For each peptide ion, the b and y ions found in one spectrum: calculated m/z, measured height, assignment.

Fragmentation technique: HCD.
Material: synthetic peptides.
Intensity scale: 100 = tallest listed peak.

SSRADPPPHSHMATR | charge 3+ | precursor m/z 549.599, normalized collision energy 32
307.648[3] b6^2+
351.671[3] y6^2+
356.175[10] b7^2+
420.201[2] y7^2+
468.727[10] y8^2+
478.244[2] y4
517.237[100] b5
565.780[59] y10^2+
614.289[8] b6
615.303[6] y5
702.335[11] y6
839.394[3] y7
936.447[14] y8

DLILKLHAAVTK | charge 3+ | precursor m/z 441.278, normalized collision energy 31
147.113[22] y1
229.118[52] b2
248.160[23] y2
313.685[10] y6^2+
342.202[12] b3
347.229[6] y3
370.227[9] y7^2+
417.266[5] b7^2+
418.266[16] y4
434.274[54] y8^2+
452.784[4] b8^2+
455.286[1] b4
488.303[3] b9^2+
489.303[25] y5
490.816[100] y9^2+
547.358[80] y10^2+
588.361[1] b11^2+
603.900[2] y11^2+
626.362[32] y6
696.465[2] b6
739.446[40] y7
867.541[18] y8
980.625[3] y9

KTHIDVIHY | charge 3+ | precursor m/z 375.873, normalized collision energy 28
182.081[100] y1
319.140[50] y2
367.209[19] b3
380.205[5] y6^2+
432.224[13] y3
448.735[13] y7^2+
499.259[26] y8^2+
531.293[15] y4
646.320[36] y5
694.388[11] b6
759.404[14] y6
807.472[5] b7

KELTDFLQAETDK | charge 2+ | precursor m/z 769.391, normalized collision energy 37
147.113[58] y1
258.145[45] b2
262.140[62] y2
363.187[91] y3
371.229[35] b3
424.232[2] b7^2+
472.277[9] b4
488.261[2] b8^2+
492.230[51] y4
563.267[100] y5
587.304[28] b5
691.326[51] y6
734.372[29] b6
804.410[46] y7
847.456[29] b7
951.478[43] y8
975.515[13] b8
1046.552[8] b9
1066.505[35] y9
1167.553[54] y10
1175.594[2] b10
1280.637[47] y11
1391.669[8] b12
1409.679[17] y12

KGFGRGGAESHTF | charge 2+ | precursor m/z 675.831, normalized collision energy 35
166.086[13] y1
186.124[3] b2
267.134[22] y2
333.192[2] b3
404.193[12] y3
474.238[6] b10^2+
491.225[5] y4
542.768[100] b11^2+
546.315[5] b5
583.273[5] y11^2+
593.292[78] b12^2+
611.784[7] y12^2+
731.395[4] b8
860.437[30] b9
947.469[22] b10
1084.528[12] b11
1165.538[3] y11
1222.560[9] y12

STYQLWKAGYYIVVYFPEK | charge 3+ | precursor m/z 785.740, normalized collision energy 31
147.113[9] y1
189.087[8] b2
276.155[3] y2
352.150[2] b3
373.208[100] y3
480.209[9] b4
518.267[3] b9^2+
520.277[37] y4
593.293[14] b5
599.798[4] b10^2+
681.330[7] b11^2+
683.340[47] y5
737.872[2] b12^2+
779.372[12] b6
782.408[64] y6
788.924[9] y13^2+
881.477[64] y7
881.964[8] y14^2+
907.467[2] b7
938.506[6] y15^2+
978.504[5] b8
994.561[26] y8
1002.535[2] y16^2+
1035.526[12] b9
1084.067[3] y17^2+
1157.624[8] y9
1198.589[17] b10
1361.652[15] b11
1377.709[4] y11
1448.746[8] y12
1474.737[5] b12